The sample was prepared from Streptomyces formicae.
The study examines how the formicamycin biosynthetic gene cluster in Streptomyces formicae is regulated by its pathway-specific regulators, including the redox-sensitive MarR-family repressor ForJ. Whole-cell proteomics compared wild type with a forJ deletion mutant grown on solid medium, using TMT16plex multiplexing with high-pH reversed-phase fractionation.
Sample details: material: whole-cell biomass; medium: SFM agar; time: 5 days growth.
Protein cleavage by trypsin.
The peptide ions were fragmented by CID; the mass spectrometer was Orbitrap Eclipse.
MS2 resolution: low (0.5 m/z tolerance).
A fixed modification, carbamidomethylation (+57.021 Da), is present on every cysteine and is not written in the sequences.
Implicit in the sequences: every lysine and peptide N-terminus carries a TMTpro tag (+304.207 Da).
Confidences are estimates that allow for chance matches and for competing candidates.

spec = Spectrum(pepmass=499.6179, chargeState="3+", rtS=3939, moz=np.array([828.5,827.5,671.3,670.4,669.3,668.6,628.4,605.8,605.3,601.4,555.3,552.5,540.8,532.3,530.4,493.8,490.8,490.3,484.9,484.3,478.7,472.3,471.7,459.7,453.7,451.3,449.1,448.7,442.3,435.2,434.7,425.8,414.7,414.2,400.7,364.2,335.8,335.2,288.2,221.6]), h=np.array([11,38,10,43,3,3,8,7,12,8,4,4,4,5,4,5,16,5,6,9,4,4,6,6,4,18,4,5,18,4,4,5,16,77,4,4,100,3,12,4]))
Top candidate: HLDPEALELR - 99%
Elemental formula: C60[13C]7H110N16[15N]2O20; Monoisotopic mass: 1495.8319 Da; Precursor error: -0.0 ppm; Bonds covered: 7 of 9; Species: Streptomyces formicae; Measured neutral mass: 1495.832 Da; Residues whose order the peaks leave open: P4-E5, L9-R10
Annotation: y(2) 288.2; y(4) 530.4; y(5) 601.4; y(7) 827.5; y(7) 2+ 414.7; y(8) 2+ 471.7; b(1) 442.3; b(1) 2+ 221.6; b(2) 555.3; b(3) 670.4; b(3) 2+ 335.8; b(5) 2+ 448.7; b(6) 2+ 484.3; b(7) 2+ 540.8; b(8) 2+ 605.3; b(3) 13C 671.3; y(7) 13C 828.5